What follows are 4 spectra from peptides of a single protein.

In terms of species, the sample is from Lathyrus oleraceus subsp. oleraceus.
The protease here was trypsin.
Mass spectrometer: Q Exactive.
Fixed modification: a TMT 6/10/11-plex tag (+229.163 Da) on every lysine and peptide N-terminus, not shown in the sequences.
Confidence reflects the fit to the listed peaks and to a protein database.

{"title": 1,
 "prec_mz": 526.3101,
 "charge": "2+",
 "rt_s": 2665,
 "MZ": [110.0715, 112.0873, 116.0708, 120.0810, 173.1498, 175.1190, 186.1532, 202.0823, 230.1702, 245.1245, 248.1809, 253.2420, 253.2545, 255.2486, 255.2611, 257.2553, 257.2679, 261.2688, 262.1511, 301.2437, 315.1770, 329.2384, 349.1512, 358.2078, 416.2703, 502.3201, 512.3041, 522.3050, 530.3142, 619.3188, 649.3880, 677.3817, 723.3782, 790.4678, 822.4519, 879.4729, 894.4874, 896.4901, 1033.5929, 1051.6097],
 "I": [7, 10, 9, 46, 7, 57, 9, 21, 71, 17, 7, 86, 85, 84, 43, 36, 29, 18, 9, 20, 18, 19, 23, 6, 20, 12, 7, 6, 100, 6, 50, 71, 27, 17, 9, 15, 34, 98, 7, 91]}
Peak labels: imm(R-NH3) at 112.0873 | imm(F) at 120.0810 | y1 at 175.1190 | whole tag at 230.1702 | y2-NH3 at 245.1245 | y2 at 262.1511 | a1 at 301.2437 | b1 at 329.2384 | internal SNF at 349.1512 | y3-NH3 at 358.2078 | b2 at 416.2703 | a3 at 502.3201 | b3-H2O at 512.3041 | y4 at 522.3050 | b3 at 530.3142 | y5-NH3 at 619.3188 | a4 at 649.3880 | b4 at 677.3817 | y6 at 723.3782 | b5 at 790.4678 | prec at 1051.6097
Best hit: VSNFLSR [0.99]

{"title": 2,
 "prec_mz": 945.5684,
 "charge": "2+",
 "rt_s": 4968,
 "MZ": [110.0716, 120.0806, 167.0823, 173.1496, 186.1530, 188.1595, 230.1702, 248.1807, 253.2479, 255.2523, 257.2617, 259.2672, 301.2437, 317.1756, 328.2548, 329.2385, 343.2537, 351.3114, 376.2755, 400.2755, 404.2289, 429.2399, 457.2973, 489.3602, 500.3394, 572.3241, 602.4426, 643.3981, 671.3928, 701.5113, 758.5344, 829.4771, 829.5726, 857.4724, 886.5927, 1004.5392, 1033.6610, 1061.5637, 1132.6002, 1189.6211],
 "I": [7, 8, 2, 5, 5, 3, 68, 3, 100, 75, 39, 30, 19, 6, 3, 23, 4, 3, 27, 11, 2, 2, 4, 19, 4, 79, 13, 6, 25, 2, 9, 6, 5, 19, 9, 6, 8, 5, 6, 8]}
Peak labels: imm(F) at 120.0806 | whole tag at 230.1702 | a1 at 301.2437 | b1 at 329.2385 | y1 at 376.2755 | b2 at 400.2755 | b3 at 457.2973 | y2 at 489.3602 | b4 at 572.3241 | y3 at 602.4426 | a5 at 643.3981 | b5 at 671.3928 | y4 at 701.5113 | y5 at 758.5344 | a6 at 829.4771 | y6 at 829.5726 | b6 at 857.4724 | y7 at 886.5927 | b7 at 1004.5392 | y8 at 1033.6610 | b8 at 1061.5637 | b9 at 1132.6002 | b10 at 1189.6211
Best hit: VAGDVWFGAGVILK [0.99]

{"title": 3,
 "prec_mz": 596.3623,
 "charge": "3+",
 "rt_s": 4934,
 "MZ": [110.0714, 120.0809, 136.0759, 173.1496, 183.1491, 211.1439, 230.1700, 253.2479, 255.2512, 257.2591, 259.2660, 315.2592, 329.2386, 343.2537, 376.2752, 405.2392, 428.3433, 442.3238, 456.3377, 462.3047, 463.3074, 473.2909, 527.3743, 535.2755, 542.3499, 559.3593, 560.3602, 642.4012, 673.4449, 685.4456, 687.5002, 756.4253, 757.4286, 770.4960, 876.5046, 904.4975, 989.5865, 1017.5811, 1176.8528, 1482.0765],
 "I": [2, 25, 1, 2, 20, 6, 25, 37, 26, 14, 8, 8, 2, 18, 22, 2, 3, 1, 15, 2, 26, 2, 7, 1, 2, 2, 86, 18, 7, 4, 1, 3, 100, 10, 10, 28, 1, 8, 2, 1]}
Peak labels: imm(F) at 120.0809 | internal LP-CO at 183.1491 | internal LP at 211.1439 | whole tag at 230.1700 | a1 at 315.2592 | b1 at 343.2537 | y1 at 376.2752 | a2 at 428.3433 | b2 at 456.3377 | y2 at 463.3074 | b3 at 527.3743 | y3-H2O at 542.3499 | y3 at 560.3602 | b4 at 642.4012 | y4 at 673.4449 | b5 at 757.4286 | y5 at 770.4960 | a6 at 876.5046 | b6 at 904.4975 | a7 at 989.5865 | b7 at 1017.5811
Best hit: LIADDFLPLPSK [0.99]

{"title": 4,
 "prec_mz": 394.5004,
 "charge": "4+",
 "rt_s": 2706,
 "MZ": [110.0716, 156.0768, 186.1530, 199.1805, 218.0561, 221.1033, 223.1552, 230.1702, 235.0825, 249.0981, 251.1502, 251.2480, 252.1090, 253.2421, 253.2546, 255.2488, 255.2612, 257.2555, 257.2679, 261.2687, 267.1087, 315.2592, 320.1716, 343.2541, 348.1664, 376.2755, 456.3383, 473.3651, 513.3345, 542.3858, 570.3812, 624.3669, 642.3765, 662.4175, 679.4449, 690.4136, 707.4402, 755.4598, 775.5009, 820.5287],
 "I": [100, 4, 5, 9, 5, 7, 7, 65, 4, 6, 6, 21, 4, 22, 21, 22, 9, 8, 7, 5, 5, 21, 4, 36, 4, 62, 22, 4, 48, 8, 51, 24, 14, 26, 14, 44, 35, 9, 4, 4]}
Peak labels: imm(H) at 110.0716 | internal HL-CO at 223.1552 | whole tag at 230.1702 | internal EH-H2O at 249.0981 | internal HL at 251.1502 | internal NH at 252.1090 | internal EH at 267.1087 | a1 at 315.2592 | b1 at 343.2541 | y1 at 376.2755 | b2 at 456.3383 | y2 at 513.3345 | a3 at 542.3858 | b3 at 570.3812 | y3-H2O at 624.3669 | y3 at 642.3765 | a4 at 679.4449 | b4-NH3 at 690.4136 | b4 at 707.4402 | y4 at 755.4598 | b5 at 820.5287
Best hit: ILNHLIEHK [0.99]

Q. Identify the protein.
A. UTP--glucose-1-phosphate uridylyltransferase (KIW84_021447, A0A9D4Y9Y0, Pisum sativum).

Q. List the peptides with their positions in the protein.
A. LIADDFLPLPSK (170-181), ILNHLIEHK (234-242), VSNFLSR (405-411), VAGDVWFGAGVILK (426-439).

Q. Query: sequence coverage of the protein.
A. They cover 9% of the protein, 42 of its 471 residues.